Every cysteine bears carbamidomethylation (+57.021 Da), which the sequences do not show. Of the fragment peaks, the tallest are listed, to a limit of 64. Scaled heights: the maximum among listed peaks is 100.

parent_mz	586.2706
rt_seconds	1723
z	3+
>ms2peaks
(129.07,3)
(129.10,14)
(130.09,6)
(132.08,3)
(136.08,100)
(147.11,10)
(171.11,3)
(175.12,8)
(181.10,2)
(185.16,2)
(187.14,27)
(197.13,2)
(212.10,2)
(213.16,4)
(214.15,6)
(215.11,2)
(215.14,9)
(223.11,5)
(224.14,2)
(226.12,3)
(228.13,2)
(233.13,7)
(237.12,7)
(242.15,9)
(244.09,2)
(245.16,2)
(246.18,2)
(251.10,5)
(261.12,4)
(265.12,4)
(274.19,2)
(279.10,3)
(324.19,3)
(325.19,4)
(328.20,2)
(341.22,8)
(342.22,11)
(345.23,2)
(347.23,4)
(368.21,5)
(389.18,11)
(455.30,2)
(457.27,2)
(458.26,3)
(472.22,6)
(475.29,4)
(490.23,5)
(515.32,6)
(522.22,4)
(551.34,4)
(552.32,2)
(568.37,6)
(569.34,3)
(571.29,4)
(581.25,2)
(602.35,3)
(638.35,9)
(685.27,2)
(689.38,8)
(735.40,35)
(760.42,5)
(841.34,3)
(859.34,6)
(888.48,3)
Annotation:
m/z 147.11: y1 +K
m/z 246.18: y2 +V
m/z 347.23: y3 +T
m/z 475.29: y4 +Q
m/z 638.35: y5 +Y
m/z 735.40: y6 +P
m/z 368.21: y6++
m/z 279.10: b2 +YD
m/z 522.22: b4 +KD
m/z 685.27: b5 +Y
m/z 859.34: b7 +SS
m/z 129.10: y1-H2O
m/z 130.09: y1-NH3
m/z 457.27: y4-H2O
m/z 458.26: y4-NH3
m/z 389.18: b3-H2O
m/z 841.34: b7-H2O
m/z 251.10: a2
m/z 233.13: YP-CO internal
m/z 261.12: YP internal
m/z 490.23: PYQT internal
m/z 136.08: imm. Y
What it could be: {"YDKDYSSYPYQTVK": "99%"}
Calculated monoisotopic mass: 1755.7992 Da | Precursor mass error: -5.2 ppm | Explained intensity: 55% | Organism: Escherichia coli | Order taken from the database: Y1-D2, K3-D4
Probably co-isolated: TITYTDSSGAASSPTAVK (3+), giving b2 215.14, y5 515.32, y6 602.35, y7 689.38, y8 760.42, y10 888.48

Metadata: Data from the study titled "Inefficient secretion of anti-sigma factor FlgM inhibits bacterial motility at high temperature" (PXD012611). The sample comes from Escherichia coli. Sample details: run type: fraction series; material: cells; pool: peptides of all growth temperatures (37°C and 42°C); extract: high pH reversed-phase peptide fraction. The proteins underwent trypsin digestion. Instrument of acquisition: Q Exactive.